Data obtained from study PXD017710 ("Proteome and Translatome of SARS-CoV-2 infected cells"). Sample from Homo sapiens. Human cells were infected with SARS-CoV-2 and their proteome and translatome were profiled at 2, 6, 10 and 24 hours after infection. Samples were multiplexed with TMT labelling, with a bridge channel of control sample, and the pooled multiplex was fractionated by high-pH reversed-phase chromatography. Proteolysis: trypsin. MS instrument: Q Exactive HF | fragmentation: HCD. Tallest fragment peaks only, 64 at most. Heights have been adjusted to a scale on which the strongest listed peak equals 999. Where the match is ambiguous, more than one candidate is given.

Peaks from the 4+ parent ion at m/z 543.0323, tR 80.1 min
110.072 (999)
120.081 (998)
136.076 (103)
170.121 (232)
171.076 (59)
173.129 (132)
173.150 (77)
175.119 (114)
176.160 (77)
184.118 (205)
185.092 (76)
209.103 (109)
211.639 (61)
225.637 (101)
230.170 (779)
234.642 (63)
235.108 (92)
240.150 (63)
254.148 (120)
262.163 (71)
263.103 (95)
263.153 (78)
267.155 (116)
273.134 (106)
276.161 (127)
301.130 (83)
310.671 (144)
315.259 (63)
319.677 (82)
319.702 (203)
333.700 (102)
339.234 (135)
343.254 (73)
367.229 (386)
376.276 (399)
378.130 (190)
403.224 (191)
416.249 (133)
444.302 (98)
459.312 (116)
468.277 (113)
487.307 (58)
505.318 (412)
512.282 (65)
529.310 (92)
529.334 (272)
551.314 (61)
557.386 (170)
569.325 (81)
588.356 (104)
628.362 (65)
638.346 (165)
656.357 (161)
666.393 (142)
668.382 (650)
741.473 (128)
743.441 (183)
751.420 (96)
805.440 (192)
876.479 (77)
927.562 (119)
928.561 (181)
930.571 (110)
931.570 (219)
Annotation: 376.276 is y1 +K[TMT6plex], 505.318 is y2 +E, 668.382 is y3 +Y, 805.440 is y4 +H, 403.224 is y4^2, 876.479 is y5 +A, 367.229 is b1 +[TMT6plex]-H, 184.118 is b1^2, 468.277 is b2 +T, 234.642 is b2^2, 569.325 is b3 +T, 656.357 is b4 +S, 487.307 is y2-H2O, 225.637 is b2-H2O^2, 551.314 is b3-H2O, 276.161 is b3-H2O^2, 638.346 is b4-H2O, 319.677 is b4-H2O^2, 339.234 is a1, 628.362 is a4, 209.103 is int(AH), 235.108 is int(FD-CO), 263.103 is int(FD), 273.134 is int(HY-CO), 301.130 is int(HY), 378.130 is int(FDD), 110.072 is Imm-H, 120.081 is Imm-F, 136.076 is Imm-Y, 230.170 is cleaved tag
Peptide call: [TMT6plex]-HTTSIFDDFAHYEK[TMT6plex]
How sure: near certain, 99%
Modified residues: a TMT 6/10/11-plex tag on the N-terminus and a TMT 6/10/11-plex tag on K14
Theoretical neutral mass: 2168.0944 Da
Precursor error: +2.6 ppm
Intensity explained: 64%
Backbone bonds with an ion: 9 of 13
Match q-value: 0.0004
Observed mass: 2168.100 Da
Probable co-eluting peptide: [TMT6plex]-ITLPSIGR, 2+, precursor 543.35. Ions: 175.119 is y1, 444.302 is b2, 529.310 is y5, 557.386 is b3, 741.473 is b5, 743.441 is y7